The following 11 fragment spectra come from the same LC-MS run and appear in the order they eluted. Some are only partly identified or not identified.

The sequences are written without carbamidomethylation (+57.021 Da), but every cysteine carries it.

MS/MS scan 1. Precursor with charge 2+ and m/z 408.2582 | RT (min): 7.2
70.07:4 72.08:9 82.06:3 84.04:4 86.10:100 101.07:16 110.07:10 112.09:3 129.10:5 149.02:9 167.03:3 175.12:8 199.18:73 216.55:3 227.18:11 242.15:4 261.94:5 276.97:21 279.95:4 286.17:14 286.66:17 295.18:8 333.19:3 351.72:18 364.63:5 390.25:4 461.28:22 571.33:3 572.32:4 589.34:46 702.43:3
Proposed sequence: ILQASRK
Match confidence: 0.80
Other possibilities: none
Marked peaks: immonium Q-NH3 (84.04), immonium L/I (86.10), immonium Q (101.07), immonium R-NH3 (112.09), y1-H2O (129.10), a2 (199.18), b2 (227.18), int. LQ (242.15), y5-H2O++ (286.17), y5-NH3++ (286.66), y5++ (295.18), y6++ (351.72), y3 (390.25), y4 (461.28), y5-H2O (571.33), y5-NH3 (572.32), y5 (589.34), y6 (702.43)

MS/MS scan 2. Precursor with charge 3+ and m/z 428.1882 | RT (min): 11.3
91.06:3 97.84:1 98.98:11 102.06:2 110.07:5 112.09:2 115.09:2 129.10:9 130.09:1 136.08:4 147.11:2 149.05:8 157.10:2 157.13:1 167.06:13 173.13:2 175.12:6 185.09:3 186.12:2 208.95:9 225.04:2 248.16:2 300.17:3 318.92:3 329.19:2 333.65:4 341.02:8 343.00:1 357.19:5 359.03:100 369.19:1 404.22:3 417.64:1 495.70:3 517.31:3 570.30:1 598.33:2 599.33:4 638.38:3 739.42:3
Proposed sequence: no peptide assigned

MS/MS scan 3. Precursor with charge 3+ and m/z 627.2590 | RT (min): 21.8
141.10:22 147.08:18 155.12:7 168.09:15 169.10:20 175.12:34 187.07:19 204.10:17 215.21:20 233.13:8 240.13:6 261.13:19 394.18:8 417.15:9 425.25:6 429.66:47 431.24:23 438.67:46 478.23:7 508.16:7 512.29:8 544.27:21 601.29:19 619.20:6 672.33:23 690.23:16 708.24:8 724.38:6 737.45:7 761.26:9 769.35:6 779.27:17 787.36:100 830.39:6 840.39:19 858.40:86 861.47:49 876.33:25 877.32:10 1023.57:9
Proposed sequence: unknown

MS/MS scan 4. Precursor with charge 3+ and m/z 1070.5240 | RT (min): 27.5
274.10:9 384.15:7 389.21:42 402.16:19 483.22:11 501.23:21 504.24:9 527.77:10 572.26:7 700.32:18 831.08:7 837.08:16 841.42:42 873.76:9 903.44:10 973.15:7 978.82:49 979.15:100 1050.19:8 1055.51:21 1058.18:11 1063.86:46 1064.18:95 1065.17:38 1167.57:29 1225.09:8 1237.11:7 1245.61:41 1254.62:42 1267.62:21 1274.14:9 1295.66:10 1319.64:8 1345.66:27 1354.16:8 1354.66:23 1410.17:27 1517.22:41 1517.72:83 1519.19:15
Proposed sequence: no confident match

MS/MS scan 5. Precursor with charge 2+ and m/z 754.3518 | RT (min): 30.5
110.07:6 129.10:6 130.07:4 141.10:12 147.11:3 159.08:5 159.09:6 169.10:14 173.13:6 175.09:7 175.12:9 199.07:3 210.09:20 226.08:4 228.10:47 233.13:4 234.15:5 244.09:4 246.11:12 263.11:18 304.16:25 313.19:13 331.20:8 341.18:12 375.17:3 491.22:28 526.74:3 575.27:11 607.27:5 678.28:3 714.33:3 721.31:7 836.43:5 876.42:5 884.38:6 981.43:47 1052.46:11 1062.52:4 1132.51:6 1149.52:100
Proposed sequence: no confident match

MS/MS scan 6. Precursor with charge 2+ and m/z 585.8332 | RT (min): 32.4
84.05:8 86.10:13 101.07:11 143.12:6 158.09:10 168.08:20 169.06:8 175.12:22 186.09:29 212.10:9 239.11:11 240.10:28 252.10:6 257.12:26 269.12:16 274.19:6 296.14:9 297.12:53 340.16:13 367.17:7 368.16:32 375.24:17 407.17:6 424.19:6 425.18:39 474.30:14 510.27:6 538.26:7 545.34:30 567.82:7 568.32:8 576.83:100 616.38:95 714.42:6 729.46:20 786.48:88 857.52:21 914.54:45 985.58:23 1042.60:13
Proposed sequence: AGGPTEITRLR
Match confidence: 0.55
Other possibilities: none
Marked peaks: immonium E-H2O (84.05), immonium L/I (86.10), a2 (101.07), a3 (158.09), b3-H2O (168.08), y1 (175.12), b3 (186.09), int. GGP (212.10), precursor-H2O++ (576.83), y8 (985.58), y9 (1042.60)

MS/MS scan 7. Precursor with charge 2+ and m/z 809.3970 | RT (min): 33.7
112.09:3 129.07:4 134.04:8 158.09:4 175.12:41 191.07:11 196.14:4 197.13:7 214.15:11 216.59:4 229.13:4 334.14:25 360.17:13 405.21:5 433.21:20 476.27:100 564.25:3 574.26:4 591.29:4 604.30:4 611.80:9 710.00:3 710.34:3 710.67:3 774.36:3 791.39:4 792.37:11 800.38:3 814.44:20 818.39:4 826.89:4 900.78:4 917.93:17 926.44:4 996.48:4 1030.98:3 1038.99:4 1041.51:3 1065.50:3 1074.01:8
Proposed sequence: unidentified

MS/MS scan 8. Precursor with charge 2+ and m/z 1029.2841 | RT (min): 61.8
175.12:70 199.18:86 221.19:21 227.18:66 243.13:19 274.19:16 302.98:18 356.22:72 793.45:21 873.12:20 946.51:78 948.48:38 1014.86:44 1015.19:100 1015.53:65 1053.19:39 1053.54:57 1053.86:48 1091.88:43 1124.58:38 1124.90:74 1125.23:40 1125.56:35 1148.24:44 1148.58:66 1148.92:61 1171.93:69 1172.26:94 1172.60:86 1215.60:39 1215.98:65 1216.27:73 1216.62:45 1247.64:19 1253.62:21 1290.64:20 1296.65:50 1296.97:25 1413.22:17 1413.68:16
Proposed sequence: not identified

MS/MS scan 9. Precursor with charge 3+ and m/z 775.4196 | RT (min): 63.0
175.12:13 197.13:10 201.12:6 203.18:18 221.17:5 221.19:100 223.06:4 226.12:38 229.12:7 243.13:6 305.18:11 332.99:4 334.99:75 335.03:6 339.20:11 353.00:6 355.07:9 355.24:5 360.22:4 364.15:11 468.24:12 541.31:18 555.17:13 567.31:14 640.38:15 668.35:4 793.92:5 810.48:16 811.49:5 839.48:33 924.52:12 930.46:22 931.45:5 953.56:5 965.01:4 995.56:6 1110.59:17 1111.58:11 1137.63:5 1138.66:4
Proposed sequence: none found

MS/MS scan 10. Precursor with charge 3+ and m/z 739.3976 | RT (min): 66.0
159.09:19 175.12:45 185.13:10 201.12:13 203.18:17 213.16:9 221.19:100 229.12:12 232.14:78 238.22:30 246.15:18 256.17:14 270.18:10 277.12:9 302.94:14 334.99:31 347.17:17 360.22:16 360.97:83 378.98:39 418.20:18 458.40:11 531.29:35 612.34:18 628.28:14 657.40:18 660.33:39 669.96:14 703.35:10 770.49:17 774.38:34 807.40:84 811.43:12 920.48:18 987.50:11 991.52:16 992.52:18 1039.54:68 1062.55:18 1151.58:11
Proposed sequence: no confident match

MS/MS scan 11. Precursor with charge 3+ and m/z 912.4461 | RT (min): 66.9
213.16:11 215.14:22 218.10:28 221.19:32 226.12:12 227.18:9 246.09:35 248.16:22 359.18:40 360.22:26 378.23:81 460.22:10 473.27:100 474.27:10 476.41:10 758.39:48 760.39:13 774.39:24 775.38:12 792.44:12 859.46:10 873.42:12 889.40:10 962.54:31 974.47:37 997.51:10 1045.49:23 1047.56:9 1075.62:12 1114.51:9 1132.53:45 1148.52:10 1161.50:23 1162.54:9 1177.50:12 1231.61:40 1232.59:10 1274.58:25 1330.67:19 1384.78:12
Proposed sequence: not identified

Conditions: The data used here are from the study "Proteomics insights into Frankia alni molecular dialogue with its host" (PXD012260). Taxon: Frankia alni ACN14a. Recorded for this sample: strain: ACN14a. The proteins underwent trypsin digestion. Data acquired on Q Exactive.